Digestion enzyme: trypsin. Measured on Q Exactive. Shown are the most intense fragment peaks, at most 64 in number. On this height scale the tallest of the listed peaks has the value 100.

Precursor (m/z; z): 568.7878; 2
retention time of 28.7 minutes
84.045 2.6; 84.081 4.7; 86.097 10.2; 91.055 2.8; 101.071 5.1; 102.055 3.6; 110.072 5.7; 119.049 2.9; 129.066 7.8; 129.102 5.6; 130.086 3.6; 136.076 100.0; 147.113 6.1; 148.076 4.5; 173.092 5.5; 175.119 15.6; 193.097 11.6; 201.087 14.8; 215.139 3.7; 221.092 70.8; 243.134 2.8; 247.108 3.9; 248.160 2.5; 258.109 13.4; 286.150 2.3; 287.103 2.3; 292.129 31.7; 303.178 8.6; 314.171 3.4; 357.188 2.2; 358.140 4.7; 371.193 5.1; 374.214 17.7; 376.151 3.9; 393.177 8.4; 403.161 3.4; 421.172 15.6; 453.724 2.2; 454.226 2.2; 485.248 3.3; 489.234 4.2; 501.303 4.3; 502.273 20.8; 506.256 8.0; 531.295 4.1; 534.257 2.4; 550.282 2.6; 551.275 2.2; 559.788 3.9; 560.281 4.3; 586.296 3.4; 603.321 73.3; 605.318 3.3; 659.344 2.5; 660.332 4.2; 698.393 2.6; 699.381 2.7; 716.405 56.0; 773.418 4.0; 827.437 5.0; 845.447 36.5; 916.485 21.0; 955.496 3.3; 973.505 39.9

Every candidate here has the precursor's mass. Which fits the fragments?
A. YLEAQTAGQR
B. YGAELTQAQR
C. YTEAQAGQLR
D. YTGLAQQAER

Result: B, YGAELTQAQR. Counting the matched b and y ions gives 4 for A, 13 for B, 2 for C and 3 for D.

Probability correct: 0.99
Ion assignments: E-H2O immonium at 84.045; L/I immonium at 86.097; Q immonium at 101.071; E immonium at 102.055; int. GA at 129.066; Y immonium at 136.076; int. AE-CO at 173.092; y1 at 175.119; a2 at 193.097; int. AE at 201.087; int. LT at 215.139; b2 at 221.092; int. EL at 243.134; int. GAE at 258.109; y2-NH3 at 286.150; b3 at 292.129; y2 at 303.178; int. AEL at 314.171; y3-NH3 at 357.188; int. GAEL at 371.193; y3 at 374.214; a4 at 393.177; b4-H2O at 403.161; b4 at 421.172; y4-NH3 at 485.248; y4 at 502.273; b5 at 534.257; prec-H2O++ at 559.788; y5-NH3 at 586.296; y5 at 603.321; y6-H2O at 698.393; y6-NH3 at 699.381; y6 at 716.405; y7-H2O at 827.437; y7 at 845.447; y8 at 916.485; y9-H2O at 955.496; y9 at 973.505